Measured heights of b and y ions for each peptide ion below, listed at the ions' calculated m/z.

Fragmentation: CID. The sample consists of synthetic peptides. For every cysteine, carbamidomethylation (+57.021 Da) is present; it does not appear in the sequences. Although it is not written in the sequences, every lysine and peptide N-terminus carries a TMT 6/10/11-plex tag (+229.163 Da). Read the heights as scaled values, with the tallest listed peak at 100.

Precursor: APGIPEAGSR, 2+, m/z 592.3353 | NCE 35
175.1190	2	y1
301.2073	38	b1
390.2096	45	y4
398.2601	1	b2
442.2352	2	y9++
455.2816	6	b3
568.3656	35	b4
616.3049	18	y6
729.3890	2	y7
786.4105	3	y8
794.4610	32	b6
865.4981	6	b7
883.4632	100	y9
922.5195	2	b8
1009.5516	4	b9

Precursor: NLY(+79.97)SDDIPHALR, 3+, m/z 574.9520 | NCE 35
175.1190	4	y1
248.6532	24	y4++
288.2030	10	y2
297.1795	67	y5++
344.2131	2	b1
353.7216	22	y6++
359.2401	22	y3
411.2350	13	y7++
457.2972	11	b2
468.7485	3	y8++
496.2990	19	y4
512.2645	3	y9++
593.3518	100	y5
633.7794	2	y10++
682.8079	10	b9++
690.3214	2	y11++
700.3268	15	b3
706.4359	2	y6
718.3265	7	b10++
774.8685	7	b11++
787.3589	5	b4
821.4628	2	y7
902.3858	22	b5
1017.4128	52	b6
1130.4968	26	b7

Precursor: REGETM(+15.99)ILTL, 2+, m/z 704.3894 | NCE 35
233.1496	5	y2
346.2336	2	y3
386.2713	3	b1
401.7165	3	b5++
459.3177	5	y4
475.2342	18	b6++
515.3139	5	b2
531.7762	24	b7++
572.3354	10	b3
588.3182	80	b8++
638.8420	100	b9++
802.4257	2	b5
949.4611	4	b6
1062.5452	6	b7
1175.6292	7	b8

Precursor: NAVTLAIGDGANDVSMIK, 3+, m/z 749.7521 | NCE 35
376.2757	100	y1
415.2502	3	b2
489.3598	65	y2
514.3187	12	b3
615.3663	6	b4
620.4003	21	y3
639.8317	3	y10++
668.3424	6	y11++
707.4323	59	y4
724.8845	6	y12++
728.4504	41	b5
799.4875	26	b6
806.5007	18	y5
912.5716	50	b7
921.5276	6	y6
969.5930	6	b8
1035.5706	9	y7
1084.6200	9	b9
1212.6786	6	b11